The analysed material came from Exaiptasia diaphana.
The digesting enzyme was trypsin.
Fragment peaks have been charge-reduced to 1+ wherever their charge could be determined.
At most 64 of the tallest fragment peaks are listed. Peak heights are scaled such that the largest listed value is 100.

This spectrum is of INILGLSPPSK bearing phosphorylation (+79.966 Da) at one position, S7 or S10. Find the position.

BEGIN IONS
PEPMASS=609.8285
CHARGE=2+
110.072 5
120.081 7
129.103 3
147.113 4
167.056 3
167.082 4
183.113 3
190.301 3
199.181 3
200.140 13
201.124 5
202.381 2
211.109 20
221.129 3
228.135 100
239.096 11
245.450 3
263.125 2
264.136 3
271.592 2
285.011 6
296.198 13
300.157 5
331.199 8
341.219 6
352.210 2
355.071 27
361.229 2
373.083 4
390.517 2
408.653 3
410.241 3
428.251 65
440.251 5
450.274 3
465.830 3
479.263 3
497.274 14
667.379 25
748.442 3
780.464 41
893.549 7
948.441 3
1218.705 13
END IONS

The modified residue is S7: INILGLS(ph)PPSK. Modification at S7 explains y3 at 331.199 and y4 at 428.251; modification at S10 does not.

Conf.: very high, 99%
Peak identities:
228.135 → b2
428.251 → y4
780.464 → y8-H3PO4
667.379 → y7-H3PO4
211.109 → b2-NH3
497.274 → y5-H3PO4
200.140 → a2
331.199 → y3
893.549 → y9-H3PO4
341.219 → b3
147.113 → y1
410.241 → y4-H2O
129.103 → y1-H2O